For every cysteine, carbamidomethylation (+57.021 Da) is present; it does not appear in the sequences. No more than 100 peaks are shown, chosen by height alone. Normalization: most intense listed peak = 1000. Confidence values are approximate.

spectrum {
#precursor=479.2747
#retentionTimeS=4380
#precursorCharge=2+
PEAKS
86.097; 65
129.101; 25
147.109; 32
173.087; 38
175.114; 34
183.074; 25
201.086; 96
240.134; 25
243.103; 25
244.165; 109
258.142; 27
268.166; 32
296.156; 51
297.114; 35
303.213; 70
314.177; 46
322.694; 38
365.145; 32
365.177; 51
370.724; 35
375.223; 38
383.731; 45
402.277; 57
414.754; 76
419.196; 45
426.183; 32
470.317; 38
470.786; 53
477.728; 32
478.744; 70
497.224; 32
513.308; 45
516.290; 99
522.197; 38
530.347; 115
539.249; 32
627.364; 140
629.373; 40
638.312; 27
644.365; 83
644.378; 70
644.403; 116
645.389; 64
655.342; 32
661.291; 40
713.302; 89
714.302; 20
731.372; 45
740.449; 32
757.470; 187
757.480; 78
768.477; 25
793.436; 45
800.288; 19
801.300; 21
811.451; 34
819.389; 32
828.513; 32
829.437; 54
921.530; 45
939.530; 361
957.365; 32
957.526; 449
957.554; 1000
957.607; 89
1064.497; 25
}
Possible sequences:
* EALNQVRK (firm, 99%)
Monoisotopic mass: 956.5403 Da; Error: -5.7 ppm; Intensity explained: 47%; Observed mass: 956.535 Da; Order taken from the database: none
Labelled peaks: 86.10 -> L/I immonium; 129.10 -> y1-H2O; 183.07 -> b2-H2O; 201.09 -> b2; 296.16 -> b3-H2O; 303.21 -> y2; 314.18 -> b3; 322.69 -> y5²⁺; 370.72 -> y6-NH3²⁺; 402.28 -> y3; 414.75 -> y7²⁺; 513.31 -> y4-NH3; 530.35 -> y4; 539.25 -> b5-NH3; 627.36 -> y5-NH3; 638.31 -> b6-NH3; 644.38 -> y5; 655.34 -> b6; 740.45 -> y6-NH3; 757.47 -> y6; 793.44 -> b7-H2O; 811.45 -> b7; 828.51 -> y7; 957.55 -> p

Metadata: Sample conditions: organism: Helicobacter pylori. Digestion: trypsin.